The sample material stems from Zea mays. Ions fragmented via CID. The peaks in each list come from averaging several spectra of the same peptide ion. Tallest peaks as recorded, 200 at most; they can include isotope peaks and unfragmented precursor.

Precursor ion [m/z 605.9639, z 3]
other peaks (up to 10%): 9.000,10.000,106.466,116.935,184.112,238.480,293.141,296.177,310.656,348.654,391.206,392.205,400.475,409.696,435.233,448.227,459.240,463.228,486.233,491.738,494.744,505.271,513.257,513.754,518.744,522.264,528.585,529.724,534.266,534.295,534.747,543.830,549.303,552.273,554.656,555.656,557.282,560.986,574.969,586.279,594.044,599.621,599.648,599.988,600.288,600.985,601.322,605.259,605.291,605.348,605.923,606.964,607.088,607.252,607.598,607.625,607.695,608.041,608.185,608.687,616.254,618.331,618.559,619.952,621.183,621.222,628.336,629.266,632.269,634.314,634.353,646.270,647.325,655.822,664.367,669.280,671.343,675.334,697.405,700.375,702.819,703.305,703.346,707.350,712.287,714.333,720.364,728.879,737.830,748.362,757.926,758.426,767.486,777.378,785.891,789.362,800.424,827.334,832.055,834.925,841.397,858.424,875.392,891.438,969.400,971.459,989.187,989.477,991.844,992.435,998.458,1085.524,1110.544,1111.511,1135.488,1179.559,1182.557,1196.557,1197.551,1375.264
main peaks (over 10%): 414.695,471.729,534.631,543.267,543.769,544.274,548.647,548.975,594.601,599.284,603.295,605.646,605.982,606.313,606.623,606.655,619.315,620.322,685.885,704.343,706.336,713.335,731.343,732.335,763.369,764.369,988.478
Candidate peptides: {"GPHVPDQPPQGSPSPYR": "very high"}
Modified residues: none
Theoretical neutral mass: 1814.8700 Da
Intensity explained: 40%
Bonds covered: 10 of 16
Residues whose order the peaks leave open: G1-V4, P5-D6, P15-R17
Peak annotations: 293.141 b6-H2O²⁺; 391.206 b4; 414.695 b8²⁺; 435.233 y3; 463.228 b9²⁺; 486.233 y9-NH3²⁺; 494.744 y9²⁺; 518.744 b10-NH3²⁺; 522.264 y4; 534.266 y10-H2O²⁺; 534.747 y10-NH3²⁺; 543.267 y10²⁺; 543.769 y10²⁺ M+1; 544.274 y10²⁺ M+2; 599.284 b12²⁺; 603.295 b6; 619.315 y5; 620.322 y5 M+1; 703.346 a7; 704.343 y13-H2O²⁺; 706.336 y6; 707.350 y6 M+1; 713.335 y13²⁺; 731.343 b7; 732.335 b7 M+1; 763.369 y7; 764.369 y7 M+1; 891.438 y8; 971.459 y9-NH3; 988.478 y9; 989.477 y9 M+1; 1085.524 y10; 1110.544 b11; 1179.559 b12-H2O; 1196.557 y11-NH3; 1197.551 b12